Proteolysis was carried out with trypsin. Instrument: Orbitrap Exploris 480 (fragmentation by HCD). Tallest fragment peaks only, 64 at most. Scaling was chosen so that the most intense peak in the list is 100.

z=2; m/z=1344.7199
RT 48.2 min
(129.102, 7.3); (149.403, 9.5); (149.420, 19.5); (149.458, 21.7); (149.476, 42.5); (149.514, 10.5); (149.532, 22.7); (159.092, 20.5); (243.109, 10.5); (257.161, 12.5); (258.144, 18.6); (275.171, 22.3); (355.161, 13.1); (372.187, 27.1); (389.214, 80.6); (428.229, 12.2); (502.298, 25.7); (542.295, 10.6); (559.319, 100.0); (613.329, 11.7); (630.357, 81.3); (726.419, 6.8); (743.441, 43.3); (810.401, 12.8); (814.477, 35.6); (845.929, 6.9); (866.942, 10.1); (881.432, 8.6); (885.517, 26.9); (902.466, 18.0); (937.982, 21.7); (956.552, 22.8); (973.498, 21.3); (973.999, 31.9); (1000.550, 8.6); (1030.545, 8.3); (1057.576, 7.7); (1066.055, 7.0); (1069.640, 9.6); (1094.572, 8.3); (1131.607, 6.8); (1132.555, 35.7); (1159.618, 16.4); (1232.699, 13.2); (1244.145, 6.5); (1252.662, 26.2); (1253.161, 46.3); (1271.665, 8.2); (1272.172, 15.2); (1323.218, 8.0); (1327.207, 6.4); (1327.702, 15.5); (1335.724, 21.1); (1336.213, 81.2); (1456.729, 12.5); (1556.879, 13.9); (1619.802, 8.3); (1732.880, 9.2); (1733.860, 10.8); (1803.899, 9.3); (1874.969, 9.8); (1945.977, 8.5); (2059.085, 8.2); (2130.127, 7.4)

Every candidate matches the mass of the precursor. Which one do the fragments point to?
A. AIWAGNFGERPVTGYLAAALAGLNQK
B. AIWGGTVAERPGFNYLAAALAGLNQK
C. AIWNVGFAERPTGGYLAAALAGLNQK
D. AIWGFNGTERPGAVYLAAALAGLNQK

(D)

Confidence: confident
Matched peaks: 129.102 y1-H2O | 159.092 immonium W | 243.109 internal-NQ | 257.161 y2-H2O | 258.144 y2-NH3 | 275.171 y2 | 372.187 y3-NH3 | 389.214 y3 | 428.229 b4 | 502.298 y4 | 542.295 y5-NH3 | 559.319 y5 | 613.329 y6-NH3 | 630.357 y6 | 726.419 y7-NH3 | 743.441 y7 | 810.401 b15²⁺ | 814.477 y8 | 866.942 b16²⁺ | 885.517 y9 | 902.466 b17²⁺ | 937.982 b18²⁺ | 956.552 y10 | 973.498 b19²⁺ | 973.999 b19²⁺ M+1 | 1000.550 y20²⁺ | 1057.576 y21²⁺ | 1069.640 y11 | 1132.555 b10 | 1159.618 y23²⁺ | 1232.699 y12 | 1244.145 y24-NH3²⁺ | 1252.662 y24²⁺ | 1253.161 y24²⁺ M+1 | 1271.665 b25²⁺ | 1272.172 b25²⁺ M+1 | 1335.724 precursor-H2O²⁺ | 1336.213 precursor-NH3²⁺ | 1456.729 b14 | 1556.879 y16 | 1619.802 b15 | 1732.880 b16 | 1874.969 b18 | 1945.977 b19 | 2059.085 b20 | 2130.127 b21